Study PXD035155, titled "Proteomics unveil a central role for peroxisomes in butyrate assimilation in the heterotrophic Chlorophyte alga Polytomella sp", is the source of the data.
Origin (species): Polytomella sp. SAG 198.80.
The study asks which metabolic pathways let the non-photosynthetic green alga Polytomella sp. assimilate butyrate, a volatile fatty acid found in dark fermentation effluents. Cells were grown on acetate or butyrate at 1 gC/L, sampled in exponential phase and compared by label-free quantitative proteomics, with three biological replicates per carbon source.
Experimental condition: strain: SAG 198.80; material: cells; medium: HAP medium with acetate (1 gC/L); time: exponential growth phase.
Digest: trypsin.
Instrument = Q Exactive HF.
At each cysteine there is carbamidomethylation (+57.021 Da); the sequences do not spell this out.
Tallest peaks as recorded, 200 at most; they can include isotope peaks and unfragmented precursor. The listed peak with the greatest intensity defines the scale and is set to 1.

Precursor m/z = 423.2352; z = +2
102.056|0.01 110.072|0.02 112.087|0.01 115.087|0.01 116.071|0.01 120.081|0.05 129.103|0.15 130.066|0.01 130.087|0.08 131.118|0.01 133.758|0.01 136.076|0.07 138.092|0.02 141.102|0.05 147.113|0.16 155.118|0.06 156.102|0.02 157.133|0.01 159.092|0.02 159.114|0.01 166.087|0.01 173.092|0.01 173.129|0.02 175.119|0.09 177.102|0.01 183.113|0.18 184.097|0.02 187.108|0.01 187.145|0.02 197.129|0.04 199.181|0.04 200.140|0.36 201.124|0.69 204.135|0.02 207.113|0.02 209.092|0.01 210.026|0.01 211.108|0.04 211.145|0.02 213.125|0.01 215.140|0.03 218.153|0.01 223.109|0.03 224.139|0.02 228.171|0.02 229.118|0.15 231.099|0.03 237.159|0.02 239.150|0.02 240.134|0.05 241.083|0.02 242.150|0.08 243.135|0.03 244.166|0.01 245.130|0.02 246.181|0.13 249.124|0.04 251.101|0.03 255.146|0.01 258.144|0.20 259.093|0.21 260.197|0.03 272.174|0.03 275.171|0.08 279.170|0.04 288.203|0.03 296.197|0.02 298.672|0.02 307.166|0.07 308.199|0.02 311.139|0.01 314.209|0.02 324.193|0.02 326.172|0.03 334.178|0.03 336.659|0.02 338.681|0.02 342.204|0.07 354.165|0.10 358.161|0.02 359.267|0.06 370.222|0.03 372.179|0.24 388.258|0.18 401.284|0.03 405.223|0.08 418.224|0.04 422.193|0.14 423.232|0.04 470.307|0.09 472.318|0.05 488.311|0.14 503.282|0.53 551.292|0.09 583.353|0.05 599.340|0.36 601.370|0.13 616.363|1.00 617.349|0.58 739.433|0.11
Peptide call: VEEEVIK
Confidence: leaning
Alternative assignments: EEVEVLK (doubtful)
The evidence is split between these peptides.
Fragment assignments for the first candidate:
* 201.124 = a2
* 617.349 = y5
* 599.340 = y5-H2O
* 147.113 = y1
* 229.118 = b2
* 129.103 = y1-H2O
* 488.311 = y4
* 130.087 = y1-NH3
* 342.204 = int(EVI)
* 359.267 = y3
* 423.232 = precursor++
* 211.108 = b2-H2O
* 260.197 = y2
* 358.161 = b3
* 324.193 = int(EVI-H2O)
* 102.056 = Imm-E